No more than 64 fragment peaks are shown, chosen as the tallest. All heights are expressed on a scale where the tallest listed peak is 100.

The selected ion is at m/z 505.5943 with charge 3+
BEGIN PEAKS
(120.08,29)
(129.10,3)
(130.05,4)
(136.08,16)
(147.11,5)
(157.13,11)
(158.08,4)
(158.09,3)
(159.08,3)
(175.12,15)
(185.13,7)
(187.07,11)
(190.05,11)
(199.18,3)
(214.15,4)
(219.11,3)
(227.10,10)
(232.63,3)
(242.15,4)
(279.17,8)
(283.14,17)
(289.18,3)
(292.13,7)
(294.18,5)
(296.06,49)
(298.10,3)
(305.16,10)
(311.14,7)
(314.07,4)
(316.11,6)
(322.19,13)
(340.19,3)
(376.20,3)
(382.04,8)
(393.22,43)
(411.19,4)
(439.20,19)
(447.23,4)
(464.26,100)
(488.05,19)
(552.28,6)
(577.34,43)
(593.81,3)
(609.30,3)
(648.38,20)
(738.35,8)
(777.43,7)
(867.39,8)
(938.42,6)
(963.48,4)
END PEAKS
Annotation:
- 175.12: y1 +R
- 322.19: y2 +F
- 393.22: y3 +A
- 464.26: y4 +A
- 232.63: y4^2
- 577.34: y5 +L
- 289.18: y5^2
- 648.38: y6 +A
- 777.43: y7 +E
- 963.48: y9 +GE
- 311.14: b2 +FY
- 439.20: b3 +Q
- 552.28: b4 +L
- 609.30: b5 +G
- 738.35: b6 +E
- 867.39: b7 +E
- 938.42: b8 +A
- 158.09: y1-NH3
- 305.16: y2-NH3
- 376.20: y3-NH3
- 447.23: y4-NH3
- 593.81: y11-H2O^2
- 283.14: a2
- 157.13: int. AL-CO
- 159.08: int. GE-CO
- 185.13: int. AL
- 187.07: int. GE
- 214.15: int. QL-CO
- 219.11: int. AF
- 242.15: int. QL
- 292.13: int. YQ
- 298.10: int. GEE-H2O
- 316.11: int. GEE
- 120.08: immonium F
- 136.08: immonium Y
What it could be: {"FYQLGEEALAAFR": "99%"}
Theoretical neutral mass: 1513.7565 Da
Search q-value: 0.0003
Protein: Potassium voltage-gated channel subfamily A member 6 (Kcna6, Q61923)
Location: 123-135
Organism: Mus musculus
Measured neutral mass: 1513.761 Da

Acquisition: Derived from Mus musculus. Experimental condition: material: brain. Digest: trypsin. Spectra from Q Exactive.